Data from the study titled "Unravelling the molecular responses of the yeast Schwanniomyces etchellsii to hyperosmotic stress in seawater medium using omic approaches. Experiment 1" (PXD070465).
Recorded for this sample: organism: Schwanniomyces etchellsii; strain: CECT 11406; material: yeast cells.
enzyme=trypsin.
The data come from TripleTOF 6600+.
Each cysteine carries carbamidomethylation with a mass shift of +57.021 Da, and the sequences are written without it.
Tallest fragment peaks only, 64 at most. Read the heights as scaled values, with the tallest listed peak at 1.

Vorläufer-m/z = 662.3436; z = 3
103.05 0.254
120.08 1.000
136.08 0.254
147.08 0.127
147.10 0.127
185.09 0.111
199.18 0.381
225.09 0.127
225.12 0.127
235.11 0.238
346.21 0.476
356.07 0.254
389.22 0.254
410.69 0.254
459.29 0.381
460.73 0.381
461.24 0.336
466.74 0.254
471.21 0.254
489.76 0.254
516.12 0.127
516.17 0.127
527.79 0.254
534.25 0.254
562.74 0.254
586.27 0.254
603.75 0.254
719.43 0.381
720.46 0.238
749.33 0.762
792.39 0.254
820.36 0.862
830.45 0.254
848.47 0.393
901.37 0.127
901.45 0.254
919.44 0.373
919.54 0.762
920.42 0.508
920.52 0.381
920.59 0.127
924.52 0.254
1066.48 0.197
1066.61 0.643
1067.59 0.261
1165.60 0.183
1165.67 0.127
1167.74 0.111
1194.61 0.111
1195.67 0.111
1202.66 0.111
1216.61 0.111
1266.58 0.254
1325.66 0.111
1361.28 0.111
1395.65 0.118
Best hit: QCLSPYAVFAEFLLAQK
Posterior probability: 99%
Elemental formula: C93H141N21O25S; Theoretical neutral mass: 1984.0128 Da; Error: -1.9 ppm; Share of listed intensity explained: 49%; Backbone bonds with an ion: 9 of 16; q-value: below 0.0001; Neutral mass: 1984.009 Da; Order taken from the database: Q1-P5, F12-L13, A15-K17
Assignments:
120.08,imm F
136.08,imm Y
185.09,internal SP
346.21,y3+
389.22,internal AVFA
459.29,y4+
461.24,internal LSPY
471.21,b4-H2O+
586.27,b5+
749.33,b6+
820.36,b7+
848.47,y7+
919.44,b8+
919.54,y8+
1066.48,b9+
1066.61,y9+
1165.67,y10+
1266.58,b11+
1395.65,b12-H2O+